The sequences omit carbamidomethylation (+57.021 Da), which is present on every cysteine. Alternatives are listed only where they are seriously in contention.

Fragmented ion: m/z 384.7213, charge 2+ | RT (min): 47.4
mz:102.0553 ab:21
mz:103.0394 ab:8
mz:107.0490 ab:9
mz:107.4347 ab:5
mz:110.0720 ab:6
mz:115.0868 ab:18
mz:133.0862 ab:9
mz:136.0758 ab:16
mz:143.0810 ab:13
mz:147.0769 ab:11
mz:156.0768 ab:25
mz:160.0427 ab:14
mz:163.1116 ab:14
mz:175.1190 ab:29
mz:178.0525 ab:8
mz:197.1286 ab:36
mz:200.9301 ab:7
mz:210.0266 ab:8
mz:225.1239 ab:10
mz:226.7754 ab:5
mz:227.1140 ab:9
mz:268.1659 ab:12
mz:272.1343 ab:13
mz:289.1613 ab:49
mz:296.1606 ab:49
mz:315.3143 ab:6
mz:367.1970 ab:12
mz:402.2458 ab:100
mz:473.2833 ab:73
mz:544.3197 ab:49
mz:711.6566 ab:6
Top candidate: (pyro)-QLAALNR
Confidence: firm, 99%
Other contenders: none in contention
Modified residues: cyclisation to pyroglutamate on the N-terminus; Chemical formula: C33H57N11O10; Theoretical neutral mass: 767.4290 Da; Matched intensity: 71%; Cleavages seen: 5 of 6; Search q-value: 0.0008; Precursor neutral mass: 767.428 Da; Residues the ladder does not order: Q1-L2
Identified fragments:
- 115.09: int. AA-CO
- 143.08: int. AA
- 175.12: y1
- 197.13: a2
- 225.12: b2
- 268.17: a3
- 272.13: y2-NH3
- 289.16: y2
- 296.16: b3
- 367.20: b4
- 402.25: y3
- 473.28: y4
- 544.32: y5

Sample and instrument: Protein cleavage by trypsin. Acquisition details: instrument Q Exactive, fragmentation HCD.